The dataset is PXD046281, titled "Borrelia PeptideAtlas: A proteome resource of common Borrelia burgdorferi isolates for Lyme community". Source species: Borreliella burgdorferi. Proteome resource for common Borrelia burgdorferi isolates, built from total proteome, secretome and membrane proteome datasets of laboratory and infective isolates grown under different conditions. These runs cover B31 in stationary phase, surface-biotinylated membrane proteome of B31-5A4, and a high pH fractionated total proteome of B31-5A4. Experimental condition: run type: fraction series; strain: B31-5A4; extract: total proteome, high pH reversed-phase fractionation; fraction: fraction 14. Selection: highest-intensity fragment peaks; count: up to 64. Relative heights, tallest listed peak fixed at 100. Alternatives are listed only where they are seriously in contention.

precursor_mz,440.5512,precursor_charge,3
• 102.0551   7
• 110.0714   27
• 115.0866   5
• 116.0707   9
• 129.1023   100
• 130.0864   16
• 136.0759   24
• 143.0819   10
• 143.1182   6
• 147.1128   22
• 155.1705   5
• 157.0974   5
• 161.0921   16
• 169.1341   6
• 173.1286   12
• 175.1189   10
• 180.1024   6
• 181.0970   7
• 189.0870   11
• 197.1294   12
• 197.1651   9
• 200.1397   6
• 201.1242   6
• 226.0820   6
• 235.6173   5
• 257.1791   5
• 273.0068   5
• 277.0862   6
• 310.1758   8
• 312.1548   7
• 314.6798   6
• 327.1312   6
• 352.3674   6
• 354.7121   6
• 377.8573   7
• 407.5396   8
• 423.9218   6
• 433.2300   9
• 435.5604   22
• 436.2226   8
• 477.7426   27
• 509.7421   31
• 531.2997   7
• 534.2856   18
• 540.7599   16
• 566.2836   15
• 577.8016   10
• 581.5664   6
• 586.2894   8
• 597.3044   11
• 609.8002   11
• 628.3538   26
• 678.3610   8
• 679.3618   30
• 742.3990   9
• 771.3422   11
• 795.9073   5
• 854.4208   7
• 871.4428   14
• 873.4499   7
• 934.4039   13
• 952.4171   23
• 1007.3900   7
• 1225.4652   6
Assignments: [(175.1189, "y1 +R"), (531.2997, "y4 +KNN"), (628.3538, "y5 +P"), (314.6798, "y5++"), (742.3990, "y6 +N"), (871.4428, "y7 +E"), (436.2226, "y7++"), (509.7421, "y8++ +M(ox)"), (566.2836, "y9++ +L"), (377.8573, "y9+++"), (609.8002, "y10++ +S"), (189.0870, "b2 +TS"), (854.4208, "y7-NH3"), (477.7426, "y8-CH4SO++"), (534.2856, "y9-CH4SO++"), (577.8016, "y10-CH4SO++"), (771.3422, "b7-H2O"), (161.0921, "a2"), (102.0551, "immonium E")]
Suggested sequence: TSLM(ox)ENPKNNR
Confidence in the match: confident
Modified residues: oxidation on M4; Formula: C52H90N18O20S; Calculated monoisotopic mass: 1318.6299 Da; Explained intensity: 32%; Precursor neutral mass: 1318.632 Da